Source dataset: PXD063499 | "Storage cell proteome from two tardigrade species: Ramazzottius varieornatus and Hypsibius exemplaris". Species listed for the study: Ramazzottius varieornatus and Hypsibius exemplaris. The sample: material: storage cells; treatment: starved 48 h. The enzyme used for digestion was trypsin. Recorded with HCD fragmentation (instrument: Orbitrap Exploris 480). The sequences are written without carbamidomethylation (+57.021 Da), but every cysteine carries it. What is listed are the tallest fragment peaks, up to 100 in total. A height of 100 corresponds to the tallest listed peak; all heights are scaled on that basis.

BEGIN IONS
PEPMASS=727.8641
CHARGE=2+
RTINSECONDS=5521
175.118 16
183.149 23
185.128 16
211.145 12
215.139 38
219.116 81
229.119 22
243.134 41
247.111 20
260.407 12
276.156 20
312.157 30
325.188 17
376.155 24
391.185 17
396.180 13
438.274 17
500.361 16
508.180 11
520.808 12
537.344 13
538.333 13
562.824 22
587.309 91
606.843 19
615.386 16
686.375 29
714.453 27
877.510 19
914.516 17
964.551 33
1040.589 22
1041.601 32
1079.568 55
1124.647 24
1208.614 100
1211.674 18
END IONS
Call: M[Oxidation]VEDSYVDILVR
Certainty: 0.99
Other candidates: none close
Modifications: oxidation on M1 | Chemical formula: C63H103N15O22S | Precursor mass error: +0.9 ppm | Matched intensity: 45% | Backbone bonds with an ion: 8 of 11 | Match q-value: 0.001 | Organism: Ramazzottius varieornatus | Residues whose order the peaks leave open: M1-V2, I9-V11
Matched peaks:
y10 1208.614
a2 219.116
y9 1079.568
y8 964.551
b3-CH4SO 312.157
y6 714.453
b3 376.155
VE internal 229.119
b2 247.111
y7 877.510
y4 500.361
y5 615.386
y1 175.118